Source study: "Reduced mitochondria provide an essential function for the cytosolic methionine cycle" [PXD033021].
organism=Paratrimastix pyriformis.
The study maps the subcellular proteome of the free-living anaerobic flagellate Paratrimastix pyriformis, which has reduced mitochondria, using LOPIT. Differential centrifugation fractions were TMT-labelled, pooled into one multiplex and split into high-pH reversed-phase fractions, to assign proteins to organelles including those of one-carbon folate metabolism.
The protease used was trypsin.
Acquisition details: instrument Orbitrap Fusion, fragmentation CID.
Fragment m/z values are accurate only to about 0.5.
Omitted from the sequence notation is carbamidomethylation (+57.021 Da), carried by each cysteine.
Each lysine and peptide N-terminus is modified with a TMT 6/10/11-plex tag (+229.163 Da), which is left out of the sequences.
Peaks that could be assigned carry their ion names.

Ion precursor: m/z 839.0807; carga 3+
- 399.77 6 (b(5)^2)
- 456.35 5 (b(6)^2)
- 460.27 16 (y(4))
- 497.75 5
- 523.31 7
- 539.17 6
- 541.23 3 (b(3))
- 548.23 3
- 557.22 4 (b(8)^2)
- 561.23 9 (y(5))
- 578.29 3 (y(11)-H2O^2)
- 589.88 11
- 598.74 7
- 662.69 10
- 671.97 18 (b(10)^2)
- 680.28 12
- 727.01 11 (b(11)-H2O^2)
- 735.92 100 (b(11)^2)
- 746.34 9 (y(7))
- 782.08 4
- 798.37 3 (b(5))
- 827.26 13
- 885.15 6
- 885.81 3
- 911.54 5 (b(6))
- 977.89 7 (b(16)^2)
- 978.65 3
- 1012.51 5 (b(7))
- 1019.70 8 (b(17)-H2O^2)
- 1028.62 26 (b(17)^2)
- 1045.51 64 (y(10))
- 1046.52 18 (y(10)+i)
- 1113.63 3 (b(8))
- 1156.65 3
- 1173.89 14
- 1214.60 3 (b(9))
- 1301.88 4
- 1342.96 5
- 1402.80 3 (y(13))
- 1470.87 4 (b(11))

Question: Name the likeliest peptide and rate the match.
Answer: SSHQELTTTQQPSDGQTPTSR
ID confidence: very high, 99%

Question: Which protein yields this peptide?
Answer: Polypyrimidine tract-binding protein 3 (PAPYR_406, A0ABQ8UZY9), residues 88 to 108.

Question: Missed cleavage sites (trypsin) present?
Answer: Zero.

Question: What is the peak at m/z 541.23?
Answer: m/z 541.23 is assigned as b(3), that is, the first 3 residues (SSH), charge 1+.

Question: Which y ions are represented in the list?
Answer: y4, y5, y7, y10 and y13.